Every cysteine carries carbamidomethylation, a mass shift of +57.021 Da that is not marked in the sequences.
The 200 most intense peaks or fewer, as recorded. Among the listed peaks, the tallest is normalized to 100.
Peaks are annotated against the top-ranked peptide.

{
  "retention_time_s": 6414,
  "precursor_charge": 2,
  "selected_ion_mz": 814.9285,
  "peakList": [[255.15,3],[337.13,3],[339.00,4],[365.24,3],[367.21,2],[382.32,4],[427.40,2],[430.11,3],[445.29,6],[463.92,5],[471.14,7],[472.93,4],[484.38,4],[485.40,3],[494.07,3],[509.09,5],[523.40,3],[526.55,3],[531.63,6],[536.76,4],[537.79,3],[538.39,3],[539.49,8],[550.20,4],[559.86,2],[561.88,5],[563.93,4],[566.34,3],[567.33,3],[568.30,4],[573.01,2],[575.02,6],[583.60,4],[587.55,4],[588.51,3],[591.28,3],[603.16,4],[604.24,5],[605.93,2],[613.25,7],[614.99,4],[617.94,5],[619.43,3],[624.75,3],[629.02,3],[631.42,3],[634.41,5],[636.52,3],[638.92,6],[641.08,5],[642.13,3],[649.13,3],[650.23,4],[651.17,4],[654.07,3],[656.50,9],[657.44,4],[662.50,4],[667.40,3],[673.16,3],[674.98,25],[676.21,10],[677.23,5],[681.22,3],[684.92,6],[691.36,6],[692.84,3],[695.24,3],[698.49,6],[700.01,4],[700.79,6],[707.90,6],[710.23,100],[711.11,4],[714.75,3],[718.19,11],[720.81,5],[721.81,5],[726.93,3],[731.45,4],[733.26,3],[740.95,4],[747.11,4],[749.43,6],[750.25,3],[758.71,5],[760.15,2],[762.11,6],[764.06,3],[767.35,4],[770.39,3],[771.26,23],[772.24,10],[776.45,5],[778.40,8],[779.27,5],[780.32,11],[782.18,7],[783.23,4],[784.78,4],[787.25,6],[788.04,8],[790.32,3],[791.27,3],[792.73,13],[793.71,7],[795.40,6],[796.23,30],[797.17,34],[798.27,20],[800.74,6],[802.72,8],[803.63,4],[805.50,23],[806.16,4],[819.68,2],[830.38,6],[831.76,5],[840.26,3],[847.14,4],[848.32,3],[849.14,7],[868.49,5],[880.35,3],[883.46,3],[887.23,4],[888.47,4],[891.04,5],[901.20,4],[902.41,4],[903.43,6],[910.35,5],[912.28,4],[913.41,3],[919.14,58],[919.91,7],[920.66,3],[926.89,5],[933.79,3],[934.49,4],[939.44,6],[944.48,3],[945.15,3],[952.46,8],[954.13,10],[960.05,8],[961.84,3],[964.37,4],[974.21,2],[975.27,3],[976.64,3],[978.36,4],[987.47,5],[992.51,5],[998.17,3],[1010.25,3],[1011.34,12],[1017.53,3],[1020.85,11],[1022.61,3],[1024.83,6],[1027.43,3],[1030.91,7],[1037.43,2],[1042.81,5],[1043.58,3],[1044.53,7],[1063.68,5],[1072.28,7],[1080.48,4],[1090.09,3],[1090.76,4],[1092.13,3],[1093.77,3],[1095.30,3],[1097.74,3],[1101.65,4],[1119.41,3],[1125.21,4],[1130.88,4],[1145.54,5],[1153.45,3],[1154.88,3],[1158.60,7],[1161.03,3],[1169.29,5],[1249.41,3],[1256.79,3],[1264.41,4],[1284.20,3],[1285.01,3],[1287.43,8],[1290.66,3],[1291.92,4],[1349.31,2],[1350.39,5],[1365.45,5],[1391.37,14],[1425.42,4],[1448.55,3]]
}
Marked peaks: 710.23 y6 | 954.13 y8 | 1011.34 y9 | 617.94 b5 | 674.98 b6 | 919.14 b8 | 1391.37 b12 | 788.04 b7-H2O | 805.50 prec-H2O++ | 711.11 y6 isotope
First choice: DLIEFGMIPEFVGR[+6.0201]
Est. probability: 99%
Modified residues: a heavy SILAC label on R14; Monoisotopic mass: 1627.8375 Da; Mass error: +3.0 ppm; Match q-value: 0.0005; Protein: ATP-dependent clpX-like chaperone, mitochondrial (Clpx, Q9JHS4); Species: Mus musculus; Neutral mass: 1627.842 Da; Residues the ladder does not order: D1-F5, M7-I8, P9-V12, G13-R14

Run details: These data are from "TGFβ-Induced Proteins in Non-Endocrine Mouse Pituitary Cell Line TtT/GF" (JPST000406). Origin (species): Mus musculus. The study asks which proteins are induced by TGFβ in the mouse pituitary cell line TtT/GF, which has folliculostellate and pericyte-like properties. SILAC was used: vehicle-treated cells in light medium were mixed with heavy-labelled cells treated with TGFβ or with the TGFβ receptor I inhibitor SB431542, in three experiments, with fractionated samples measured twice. Conditions of this sample: strain: TtT/GF; material: cultured cells; silac mix: vehicle (light) and SB431542 TGFβ receptor I inhibitor (heavy); fraction: fraction 1. Proteins were proteolysed with trypsin. Acquired on LTQ Orbitrap. Fragment masses are of low resolution, good to about 0.5 m/z.